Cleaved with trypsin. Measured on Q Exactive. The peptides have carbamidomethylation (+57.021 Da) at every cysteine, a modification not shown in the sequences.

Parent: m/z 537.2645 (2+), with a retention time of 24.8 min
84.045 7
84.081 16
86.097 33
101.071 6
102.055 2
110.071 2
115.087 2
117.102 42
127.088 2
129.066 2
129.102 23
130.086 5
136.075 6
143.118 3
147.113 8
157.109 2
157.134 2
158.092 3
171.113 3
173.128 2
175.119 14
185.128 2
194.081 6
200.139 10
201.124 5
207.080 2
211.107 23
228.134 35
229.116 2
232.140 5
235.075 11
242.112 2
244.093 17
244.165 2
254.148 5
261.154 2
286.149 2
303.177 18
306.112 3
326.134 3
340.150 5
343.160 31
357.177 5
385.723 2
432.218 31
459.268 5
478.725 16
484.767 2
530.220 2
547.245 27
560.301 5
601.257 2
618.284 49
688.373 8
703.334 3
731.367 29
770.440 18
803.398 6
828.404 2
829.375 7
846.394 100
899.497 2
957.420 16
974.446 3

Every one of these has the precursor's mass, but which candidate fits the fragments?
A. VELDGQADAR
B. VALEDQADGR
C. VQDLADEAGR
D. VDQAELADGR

C.

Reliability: confident
Peak labels: 175.12: y1 +R; 232.14: y2 +G; 303.18: y3 +A; 432.22: y4 +E; 547.25: y5 +D; 618.28: y6 +A; 731.37: y7 +L; 846.39: y8 +D; 974.45: y9 +Q; 228.13: b2 +VQ; 343.16: b3 +D; 157.11: y1-H2O; 158.09: y1-NH3; 286.15: y3-NH3; 530.22: y5-NH3; 601.26: y6-NH3; 829.38: y8-NH3; 957.42: y9-NH3; 478.73: y9-H2O++; 211.11: b2-NH3; 326.13: b3-NH3; 200.14: a2; 129.07: AG internal; 157.13: LA-CO internal; 185.13: LA internal; 201.12: DL-CO internal; 229.12: DL internal; 244.09: QD internal; 357.18: QDL internal; 84.05: E-H2O immonium; 86.10: L/I immonium; 101.07: Q immonium; 102.06: E immonium